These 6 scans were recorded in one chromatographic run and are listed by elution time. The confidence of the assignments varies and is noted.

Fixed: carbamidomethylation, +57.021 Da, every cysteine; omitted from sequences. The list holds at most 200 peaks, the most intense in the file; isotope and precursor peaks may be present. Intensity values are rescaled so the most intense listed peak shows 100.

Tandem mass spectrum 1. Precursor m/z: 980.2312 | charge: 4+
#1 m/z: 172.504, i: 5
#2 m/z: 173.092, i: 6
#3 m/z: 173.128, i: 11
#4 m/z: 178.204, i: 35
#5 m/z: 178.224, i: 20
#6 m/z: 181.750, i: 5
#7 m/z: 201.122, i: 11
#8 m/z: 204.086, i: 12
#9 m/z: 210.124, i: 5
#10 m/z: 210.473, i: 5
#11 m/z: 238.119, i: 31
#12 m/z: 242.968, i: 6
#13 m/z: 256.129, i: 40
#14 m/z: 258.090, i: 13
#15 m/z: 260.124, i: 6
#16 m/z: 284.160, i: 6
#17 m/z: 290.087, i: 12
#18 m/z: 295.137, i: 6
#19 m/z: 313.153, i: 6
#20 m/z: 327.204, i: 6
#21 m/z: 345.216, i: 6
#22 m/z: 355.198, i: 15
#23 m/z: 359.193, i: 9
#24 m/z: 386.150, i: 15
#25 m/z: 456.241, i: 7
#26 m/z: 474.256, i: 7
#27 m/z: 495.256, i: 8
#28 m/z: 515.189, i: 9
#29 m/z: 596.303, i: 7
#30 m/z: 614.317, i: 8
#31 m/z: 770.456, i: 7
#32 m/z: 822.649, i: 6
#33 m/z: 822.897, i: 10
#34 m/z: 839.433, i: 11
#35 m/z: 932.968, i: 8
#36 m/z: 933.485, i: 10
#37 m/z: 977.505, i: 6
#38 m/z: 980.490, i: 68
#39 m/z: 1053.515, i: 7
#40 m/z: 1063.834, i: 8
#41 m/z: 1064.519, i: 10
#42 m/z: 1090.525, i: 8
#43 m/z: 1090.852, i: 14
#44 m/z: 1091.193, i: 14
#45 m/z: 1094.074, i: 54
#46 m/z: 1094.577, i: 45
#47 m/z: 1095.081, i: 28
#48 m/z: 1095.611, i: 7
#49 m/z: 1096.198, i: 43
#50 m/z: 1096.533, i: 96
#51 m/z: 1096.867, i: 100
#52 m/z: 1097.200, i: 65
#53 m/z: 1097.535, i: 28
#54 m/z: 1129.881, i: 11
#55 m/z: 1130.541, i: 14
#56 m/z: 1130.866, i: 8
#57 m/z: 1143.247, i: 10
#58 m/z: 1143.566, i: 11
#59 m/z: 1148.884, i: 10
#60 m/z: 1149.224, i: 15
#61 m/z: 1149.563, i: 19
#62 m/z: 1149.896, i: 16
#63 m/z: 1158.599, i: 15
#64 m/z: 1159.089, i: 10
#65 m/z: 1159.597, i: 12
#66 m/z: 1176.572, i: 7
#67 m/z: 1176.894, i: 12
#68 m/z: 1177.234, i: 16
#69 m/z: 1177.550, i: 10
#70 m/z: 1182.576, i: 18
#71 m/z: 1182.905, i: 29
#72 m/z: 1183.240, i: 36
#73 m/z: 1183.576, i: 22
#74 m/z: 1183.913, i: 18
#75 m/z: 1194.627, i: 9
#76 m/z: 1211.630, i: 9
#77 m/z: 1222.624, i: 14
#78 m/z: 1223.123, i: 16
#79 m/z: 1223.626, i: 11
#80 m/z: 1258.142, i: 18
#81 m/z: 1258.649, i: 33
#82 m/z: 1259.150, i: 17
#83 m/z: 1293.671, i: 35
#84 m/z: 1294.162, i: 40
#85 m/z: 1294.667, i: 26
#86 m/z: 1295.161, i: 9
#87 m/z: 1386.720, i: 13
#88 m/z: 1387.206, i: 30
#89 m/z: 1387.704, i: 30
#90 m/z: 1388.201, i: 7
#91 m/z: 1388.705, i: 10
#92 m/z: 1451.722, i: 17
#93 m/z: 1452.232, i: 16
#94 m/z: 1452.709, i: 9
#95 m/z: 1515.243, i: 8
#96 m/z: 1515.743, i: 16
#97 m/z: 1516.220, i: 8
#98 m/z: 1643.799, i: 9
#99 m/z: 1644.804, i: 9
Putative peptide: ATTVTGTPCQEWAAQEPHSHRIFTPETNPRAGLEK (90%)
Elemental formula: C169H261N51O55S; Calculated mass: 3916.8915 Da; Precursor error: +1.1 ppm; Share of listed intensity explained: 61%; Source protein: Plasminogen (PLG, P12545); Species: Macaca mulatta; Measured neutral mass: 3916.896 Da
Peak labels: 173.09 is b2; 256.13 is b3-H2O; 260.12 is int(TGT); 313.15 is int(TNP); 355.20 is b4-H2O; 359.19 is int(TVTG); 386.15 is int(PCQ); 456.24 is b5-H2O; 474.26 is b5; 515.19 is int(PCQE); 614.32 is b7-H2O; 770.46 is y7; 933.49 is y16++; 1063.83 is y27+++; 1094.07 is y19++; 1094.58 is y19++ isotope; 1095.08 is y19++ 2nd isotope; 1096.20 is y28+++; 1096.53 is y28+++ isotope; 1096.87 is y28+++ 2nd isotope; 1097.20 is y28+++ 3rd isotope; 1129.88 is y29+++; 1148.88 is y30+++; 1149.22 is y30+++ isotope; 1149.56 is y30+++ 2nd isotope; 1149.90 is y30+++ 3rd isotope; 1158.60 is y20++; 1182.58 is y31+++; 1182.91 is y31+++ isotope; 1183.24 is y31+++ 2nd isotope; 1183.58 is y31+++ 3rd isotope; 1194.63 is y11-NH3; 1211.63 is y11; 1222.62 is y21++; 1223.12 is y21++ isotope; 1223.63 is y21++ 2nd isotope; 1258.14 is y22++; 1258.65 is y22++ isotope; 1259.15 is y22++ 2nd isotope; 1293.67 is y23++; 1294.16 is y23++ isotope; 1294.67 is y23++ 2nd isotope; 1295.16 is y23++ 3rd isotope; 1386.72 is y24++; 1515.24 is y26++; 1515.74 is y26++ isotope; 1643.80 is y28++

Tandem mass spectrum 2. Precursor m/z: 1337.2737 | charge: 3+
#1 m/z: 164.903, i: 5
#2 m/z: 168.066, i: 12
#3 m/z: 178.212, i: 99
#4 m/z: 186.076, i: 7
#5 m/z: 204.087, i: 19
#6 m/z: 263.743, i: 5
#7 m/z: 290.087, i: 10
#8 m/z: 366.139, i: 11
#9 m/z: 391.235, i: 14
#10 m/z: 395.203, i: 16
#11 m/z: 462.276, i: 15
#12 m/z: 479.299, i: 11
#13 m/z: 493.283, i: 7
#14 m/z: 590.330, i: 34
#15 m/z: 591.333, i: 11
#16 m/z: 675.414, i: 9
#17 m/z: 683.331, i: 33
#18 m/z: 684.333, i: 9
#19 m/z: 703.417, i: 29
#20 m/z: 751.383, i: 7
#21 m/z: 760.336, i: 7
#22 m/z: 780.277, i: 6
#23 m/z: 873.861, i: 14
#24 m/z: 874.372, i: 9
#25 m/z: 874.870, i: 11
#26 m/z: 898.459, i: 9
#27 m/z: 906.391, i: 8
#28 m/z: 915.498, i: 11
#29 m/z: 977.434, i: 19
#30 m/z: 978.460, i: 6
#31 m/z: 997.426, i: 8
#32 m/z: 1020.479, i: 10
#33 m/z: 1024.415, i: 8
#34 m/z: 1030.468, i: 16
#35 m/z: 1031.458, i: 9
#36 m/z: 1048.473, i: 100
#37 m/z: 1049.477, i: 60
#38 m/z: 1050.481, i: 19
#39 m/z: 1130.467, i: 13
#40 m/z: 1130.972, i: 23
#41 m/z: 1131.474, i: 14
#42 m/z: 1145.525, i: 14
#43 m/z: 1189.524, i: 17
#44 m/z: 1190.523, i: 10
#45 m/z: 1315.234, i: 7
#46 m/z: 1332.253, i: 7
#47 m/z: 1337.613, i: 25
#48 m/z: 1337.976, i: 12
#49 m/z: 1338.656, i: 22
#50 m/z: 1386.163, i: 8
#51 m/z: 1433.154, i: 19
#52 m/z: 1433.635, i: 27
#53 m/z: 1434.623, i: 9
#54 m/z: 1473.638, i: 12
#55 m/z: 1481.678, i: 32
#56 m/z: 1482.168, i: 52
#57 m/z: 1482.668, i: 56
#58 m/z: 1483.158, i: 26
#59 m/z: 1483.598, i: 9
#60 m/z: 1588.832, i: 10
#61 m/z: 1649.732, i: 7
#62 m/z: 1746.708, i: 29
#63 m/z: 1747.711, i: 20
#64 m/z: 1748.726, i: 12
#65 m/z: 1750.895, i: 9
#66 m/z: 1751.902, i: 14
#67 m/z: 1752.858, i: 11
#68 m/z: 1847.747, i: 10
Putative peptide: KCSGTEGSVAAPPPVAQLPDAETPSEEDCMFGNGKGYR (90%)
Elemental formula: C168H261N47O61S3; Calculated mass: 4008.7928 Da; Precursor error: +1.6 ppm; Share of listed intensity explained: 59%; Source protein: Plasminogen (PLG, P12545); Species: Macaca mulatta; Measured neutral mass: 4008.799 Da
Peak labels: 391.24 is int(PPPV); 395.20 is y3; 590.33 is int(PPPVAQ); 591.33 is int(PPPVAQ) isotope; 751.38 is y7; 873.86 is y15++; 898.46 is y8; 906.39 is b9; 977.43 is b10; 1020.48 is a11; 1024.42 is y18++; 1030.47 is b11-H2O; 1031.46 is b11-NH3; 1048.47 is b11; 1049.48 is b11 isotope; 1050.48 is b11 2nd isotope; 1130.47 is y20++; 1130.97 is y20++ isotope; 1131.47 is y20++ 2nd isotope; 1145.53 is b12; 1189.52 is y10; 1190.52 is y10 isotope; 1433.15 is y26++; 1481.68 is y27++; 1482.17 is y27++ isotope; 1482.67 is y27++ 2nd isotope; 1483.16 is y27++ 3rd isotope; 1649.73 is b32-H2O++; 1746.71 is y15; 1747.71 is y15 isotope; 1748.73 is y15 2nd isotope; 1750.90 is b18; 1751.90 is b18 isotope; 1847.75 is y16

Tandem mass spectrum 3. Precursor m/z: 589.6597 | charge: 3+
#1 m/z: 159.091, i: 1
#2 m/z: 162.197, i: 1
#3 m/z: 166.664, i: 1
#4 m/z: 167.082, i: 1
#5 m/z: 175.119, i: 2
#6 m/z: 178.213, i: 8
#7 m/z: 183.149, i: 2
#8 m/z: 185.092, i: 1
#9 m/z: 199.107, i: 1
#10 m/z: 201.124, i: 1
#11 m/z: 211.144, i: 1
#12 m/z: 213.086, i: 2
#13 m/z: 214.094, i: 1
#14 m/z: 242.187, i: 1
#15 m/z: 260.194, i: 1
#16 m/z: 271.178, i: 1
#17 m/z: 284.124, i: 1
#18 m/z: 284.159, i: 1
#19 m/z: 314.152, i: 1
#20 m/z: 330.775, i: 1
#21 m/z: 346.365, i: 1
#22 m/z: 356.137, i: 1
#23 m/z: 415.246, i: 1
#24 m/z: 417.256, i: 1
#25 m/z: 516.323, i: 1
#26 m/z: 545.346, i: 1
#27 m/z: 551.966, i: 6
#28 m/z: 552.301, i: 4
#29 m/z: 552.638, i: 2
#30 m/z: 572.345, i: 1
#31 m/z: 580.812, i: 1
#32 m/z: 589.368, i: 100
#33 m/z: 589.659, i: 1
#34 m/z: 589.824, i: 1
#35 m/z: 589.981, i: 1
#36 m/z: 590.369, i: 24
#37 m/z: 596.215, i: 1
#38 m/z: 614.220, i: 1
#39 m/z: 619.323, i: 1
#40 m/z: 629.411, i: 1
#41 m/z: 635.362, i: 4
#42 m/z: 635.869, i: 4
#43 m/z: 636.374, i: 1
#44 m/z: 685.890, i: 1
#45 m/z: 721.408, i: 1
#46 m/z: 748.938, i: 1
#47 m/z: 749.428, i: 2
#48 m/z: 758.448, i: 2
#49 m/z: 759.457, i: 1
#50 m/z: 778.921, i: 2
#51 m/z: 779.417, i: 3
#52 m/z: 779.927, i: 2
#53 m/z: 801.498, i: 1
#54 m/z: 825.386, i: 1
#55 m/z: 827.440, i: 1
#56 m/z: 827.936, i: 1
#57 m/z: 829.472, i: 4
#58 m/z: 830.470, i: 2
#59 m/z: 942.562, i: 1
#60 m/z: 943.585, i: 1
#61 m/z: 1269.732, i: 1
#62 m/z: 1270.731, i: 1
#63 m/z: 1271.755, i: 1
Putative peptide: LPDATPTELAELVNKR (99%)
Elemental formula: C77H131N21O26; Calculated mass: 1765.9574 Da; Precursor error: -0.1 ppm; Share of listed intensity explained: 25%; Source protein: Vitamin D-binding protein (GC, F6WR51); Species: Macaca mulatta; Measured neutral mass: 1765.957 Da
Peak labels: 175.12 is y1; 183.15 is a2; 211.14 is b2; 284.12 is int(PDA); 415.25 is y7++; 417.26 is y3; 516.32 is y4; 551.97 is y15+++; 552.30 is y15+++ isotope; 552.64 is y15+++ 2nd isotope; 589.66 is prec+++; 629.41 is y5; 635.36 is y11++; 635.87 is y11++ isotope; 636.37 is y11++ 2nd isotope; 685.89 is y12++; 721.41 is y13++; 758.45 is y6; 759.46 is y6 isotope; 778.92 is y14++; 779.42 is y14++ isotope; 825.39 is b8; 827.44 is y15++; 827.94 is y15++ isotope; 829.47 is y7; 830.47 is y7 isotope; 942.56 is y8; 1269.73 is y11; 1270.73 is y11 isotope

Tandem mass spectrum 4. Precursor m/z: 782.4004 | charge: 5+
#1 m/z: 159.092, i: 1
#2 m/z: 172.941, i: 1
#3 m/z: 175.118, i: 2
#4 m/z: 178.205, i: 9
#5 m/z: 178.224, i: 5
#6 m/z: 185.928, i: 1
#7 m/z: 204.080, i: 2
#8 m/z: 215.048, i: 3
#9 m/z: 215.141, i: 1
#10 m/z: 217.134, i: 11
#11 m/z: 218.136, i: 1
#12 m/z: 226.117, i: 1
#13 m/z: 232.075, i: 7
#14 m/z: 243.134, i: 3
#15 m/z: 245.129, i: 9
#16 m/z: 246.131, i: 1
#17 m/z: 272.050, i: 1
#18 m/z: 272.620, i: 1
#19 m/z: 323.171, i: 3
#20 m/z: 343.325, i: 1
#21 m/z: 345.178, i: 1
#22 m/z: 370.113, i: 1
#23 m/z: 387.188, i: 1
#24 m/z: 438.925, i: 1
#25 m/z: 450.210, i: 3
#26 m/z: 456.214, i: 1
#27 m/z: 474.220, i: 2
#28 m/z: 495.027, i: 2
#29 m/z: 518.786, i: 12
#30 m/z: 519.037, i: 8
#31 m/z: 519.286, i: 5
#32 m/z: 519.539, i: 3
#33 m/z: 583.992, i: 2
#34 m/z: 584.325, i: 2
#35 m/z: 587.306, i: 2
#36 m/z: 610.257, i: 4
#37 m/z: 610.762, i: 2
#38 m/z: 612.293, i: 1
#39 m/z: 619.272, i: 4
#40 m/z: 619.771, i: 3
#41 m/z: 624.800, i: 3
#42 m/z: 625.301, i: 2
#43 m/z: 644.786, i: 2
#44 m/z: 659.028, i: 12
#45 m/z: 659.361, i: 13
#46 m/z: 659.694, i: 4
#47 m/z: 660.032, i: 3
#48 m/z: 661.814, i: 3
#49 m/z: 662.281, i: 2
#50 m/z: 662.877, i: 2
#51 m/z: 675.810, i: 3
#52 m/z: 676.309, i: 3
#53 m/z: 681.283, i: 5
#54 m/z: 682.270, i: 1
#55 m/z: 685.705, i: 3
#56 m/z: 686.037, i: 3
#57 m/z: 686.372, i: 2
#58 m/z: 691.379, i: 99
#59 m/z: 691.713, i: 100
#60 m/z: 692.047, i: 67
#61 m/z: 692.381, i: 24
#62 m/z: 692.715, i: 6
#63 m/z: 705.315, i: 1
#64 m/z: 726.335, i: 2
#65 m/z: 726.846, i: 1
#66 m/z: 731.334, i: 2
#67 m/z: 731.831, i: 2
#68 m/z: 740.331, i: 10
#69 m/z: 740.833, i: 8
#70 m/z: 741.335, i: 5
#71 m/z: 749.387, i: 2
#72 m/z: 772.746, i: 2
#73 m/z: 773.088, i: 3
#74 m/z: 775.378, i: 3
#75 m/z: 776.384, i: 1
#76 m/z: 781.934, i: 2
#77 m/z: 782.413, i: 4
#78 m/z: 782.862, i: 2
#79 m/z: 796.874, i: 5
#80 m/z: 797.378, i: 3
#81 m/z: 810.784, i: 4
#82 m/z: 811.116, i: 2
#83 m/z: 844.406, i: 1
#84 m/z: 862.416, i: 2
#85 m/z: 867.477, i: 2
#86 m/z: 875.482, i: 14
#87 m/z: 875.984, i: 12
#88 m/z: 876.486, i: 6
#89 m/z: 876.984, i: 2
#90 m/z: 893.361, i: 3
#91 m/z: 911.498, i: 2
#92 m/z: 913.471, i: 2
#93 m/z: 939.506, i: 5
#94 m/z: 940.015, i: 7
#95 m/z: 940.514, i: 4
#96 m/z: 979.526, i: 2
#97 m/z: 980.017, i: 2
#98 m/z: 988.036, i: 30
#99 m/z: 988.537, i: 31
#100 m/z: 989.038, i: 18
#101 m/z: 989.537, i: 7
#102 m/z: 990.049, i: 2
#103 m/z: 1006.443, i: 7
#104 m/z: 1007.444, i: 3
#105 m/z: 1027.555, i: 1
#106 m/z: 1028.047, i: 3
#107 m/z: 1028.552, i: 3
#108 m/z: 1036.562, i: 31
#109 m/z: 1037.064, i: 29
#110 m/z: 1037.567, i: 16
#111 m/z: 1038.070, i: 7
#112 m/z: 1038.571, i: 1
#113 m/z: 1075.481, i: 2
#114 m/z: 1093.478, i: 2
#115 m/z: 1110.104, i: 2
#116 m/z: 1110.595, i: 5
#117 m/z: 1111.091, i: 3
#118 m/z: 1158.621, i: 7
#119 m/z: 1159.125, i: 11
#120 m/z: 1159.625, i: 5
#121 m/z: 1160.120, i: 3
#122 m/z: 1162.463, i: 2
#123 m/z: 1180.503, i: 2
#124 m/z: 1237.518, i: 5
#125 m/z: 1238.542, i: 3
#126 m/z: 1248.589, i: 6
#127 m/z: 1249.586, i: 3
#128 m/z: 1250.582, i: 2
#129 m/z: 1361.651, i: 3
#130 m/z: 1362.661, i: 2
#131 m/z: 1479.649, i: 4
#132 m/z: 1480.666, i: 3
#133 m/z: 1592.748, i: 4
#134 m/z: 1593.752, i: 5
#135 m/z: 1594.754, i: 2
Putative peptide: ACPSHQPDISSGLELPFPPGAPTLDNIKNICHLRR (90%)
Elemental formula: C170H271N51O51S2; Calculated mass: 3906.9621 Da; Precursor error: +0.9 ppm; Share of listed intensity explained: 82%; Source protein: Extracellular matrix protein 1 (ECM1, A0A5K1UPK1); Species: Macaca mulatta; Measured neutral mass: 3906.966 Da
Peak labels: 175.12 is y1; 204.08 is a2; 215.14 is int(TL); 217.13 is int(PF-CO); 218.14 is int(PF-CO) isotope; 226.12 is int(QP); 232.08 is b2; 243.13 is int(LE); 245.13 is int(PF); 246.13 is int(PF) isotope; 323.17 is int(PPGA); 345.18 is int(ISSG); 387.19 is int(SGLE); 450.21 is int(PSHQ); 583.99 is y14+++; 584.33 is y14+++ isotope; 610.26 is b12-H2O++; 610.76 is b12-H2O++ isotope; 619.27 is b12++; 619.77 is b12++ isotope; 659.03 is y17+++; 659.36 is y17+++ isotope; 659.69 is y17+++ 2nd isotope; 660.03 is y17+++ 3rd isotope; 675.81 is b13++; 676.31 is b13++ isotope; 681.28 is b6; 691.38 is y18+++; 691.71 is y18+++ isotope; 692.05 is y18+++ 2nd isotope; 692.38 is y18+++ 3rd isotope; 731.33 is b14-H2O++; 731.83 is b14-H2O++ isotope; 740.33 is b14++; 740.83 is b14++ isotope; 741.34 is b14++ 2nd isotope; 772.75 is y20+++; 796.87 is b15++; 797.38 is b15++ isotope; 875.48 is y14++; 875.98 is y14++ isotope; 876.49 is y14++ 2nd isotope; 876.98 is y14++ 3rd isotope; 893.36 is b8; 939.51 is y16++; 940.02 is y16++ isotope; 940.51 is y16++ 2nd isotope; 979.53 is y17-NH3++; 988.04 is y17++; 988.54 is y17++ isotope; 989.04 is y17++ 2nd isotope; 989.54 is y17++ 3rd isotope; 1006.44 is b9; 1007.44 is b9 isotope; 1027.56 is y18-H2O++; 1028.05 is y18-NH3++; 1028.55 is y18-NH3++ isotope; 1036.56 is y18++; 1037.06 is y18++ isotope; 1037.57 is y18++ 2nd isotope; 1038.07 is y18++ 3rd isotope; 1075.48 is b10-H2O; 1093.48 is b10; 1110.10 is y19++; 1158.62 is y20++; 1159.13 is y20++ isotope; 1159.63 is y20++ 2nd isotope; 1160.12 is y20++ 3rd isotope; 1180.50 is b11; 1237.52 is b12; 1479.65 is b14; 1592.75 is b15; 1593.75 is b15 isotope; 1594.75 is b15 2nd isotope

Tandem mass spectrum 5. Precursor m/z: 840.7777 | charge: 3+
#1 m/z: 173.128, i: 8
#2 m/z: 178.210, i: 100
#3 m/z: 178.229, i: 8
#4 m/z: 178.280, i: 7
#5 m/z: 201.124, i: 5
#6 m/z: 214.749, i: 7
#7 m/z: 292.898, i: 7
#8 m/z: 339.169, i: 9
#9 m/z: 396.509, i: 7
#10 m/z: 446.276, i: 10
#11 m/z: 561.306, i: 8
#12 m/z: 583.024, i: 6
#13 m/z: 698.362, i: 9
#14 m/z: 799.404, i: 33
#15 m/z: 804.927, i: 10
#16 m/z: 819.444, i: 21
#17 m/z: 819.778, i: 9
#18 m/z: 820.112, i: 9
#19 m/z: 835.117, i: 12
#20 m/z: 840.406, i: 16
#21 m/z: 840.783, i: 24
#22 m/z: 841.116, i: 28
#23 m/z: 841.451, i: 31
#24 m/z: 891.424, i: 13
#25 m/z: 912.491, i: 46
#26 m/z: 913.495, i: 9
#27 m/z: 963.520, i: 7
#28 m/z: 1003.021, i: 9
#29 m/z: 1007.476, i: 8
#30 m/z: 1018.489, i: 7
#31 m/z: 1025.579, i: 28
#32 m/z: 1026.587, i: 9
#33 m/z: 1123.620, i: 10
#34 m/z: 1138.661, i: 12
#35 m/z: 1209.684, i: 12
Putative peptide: KM(ox)LEEIMKYEALILTHDASIR (50%); else KMLEEIM(ox)KYEALILTHDASIR (40%)
These differ only in where the modification sits.
Measured neutral mass: 2519.311 Da
Peak labels, taking the likeliest candidate: 173.13 is int(SI-CO); 201.12 is int(SI); 446.28 is y4; 561.31 is y5; 698.36 is y6; 799.40 is y7; 804.93 is b13++; 819.44 is prec-CH4SO+++; 819.78 is prec-CH4SO+++ isotope; 820.11 is prec-CH4SO+++ 2nd isotope; 835.12 is prec-NH3+++; 840.78 is prec+++; 841.12 is prec+++ isotope; 841.45 is prec+++ 2nd isotope; 891.42 is b7; 912.49 is y8; 913.50 is y8 isotope; 1025.58 is y9; 1026.59 is y9 isotope; 1138.66 is y10; 1209.68 is y11

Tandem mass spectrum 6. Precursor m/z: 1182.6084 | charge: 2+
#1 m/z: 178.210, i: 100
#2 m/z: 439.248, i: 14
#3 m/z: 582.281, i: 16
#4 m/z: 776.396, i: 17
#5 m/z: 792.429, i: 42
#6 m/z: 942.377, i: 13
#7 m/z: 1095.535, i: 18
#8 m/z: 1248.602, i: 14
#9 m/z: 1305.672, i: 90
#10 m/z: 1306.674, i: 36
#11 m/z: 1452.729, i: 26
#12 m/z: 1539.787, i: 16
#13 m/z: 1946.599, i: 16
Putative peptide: LEGGLNQLSFPLSSEPIQGSYK (90%)
Elemental formula: C106H166N26O35; Calculated mass: 2363.2009 Da; Precursor error: +0.6 ppm; Share of listed intensity explained: 58%; Source protein: PZP alpha-2-macroglobulin like (LOC100430319, A0A1D5QF45); Species: Macaca mulatta; Measured neutral mass: 2363.202 Da
Peak labels: 582.28 is y5; 792.43 is y7; 1095.54 is y10; 1305.67 is y12; 1306.67 is y12 isotope; 1452.73 is y13; 1539.79 is y14

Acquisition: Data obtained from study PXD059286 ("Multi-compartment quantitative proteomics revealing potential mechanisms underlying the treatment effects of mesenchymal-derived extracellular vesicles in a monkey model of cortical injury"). The sample under study is from Macaca mulatta. High Select depletion of abundant plasma proteins, detergent-cocktail extraction, precipitation and on-pellet trypsin digestion (SEPOD); nano-LC on 65 cm CSH C18 column, 180 min gradient, Orbitrap Fusion Lumos DDA, 240k MS1, HCD MS2 in Orbitrap. Sample details: material: depleted plasma; health: cortical injury of primary motor cortex; time: 14 days after injury (before second infusion). Proteolysis was carried out with trypsin. Precursors were fragmented using HCD; instrument: Orbitrap Fusion Lumos.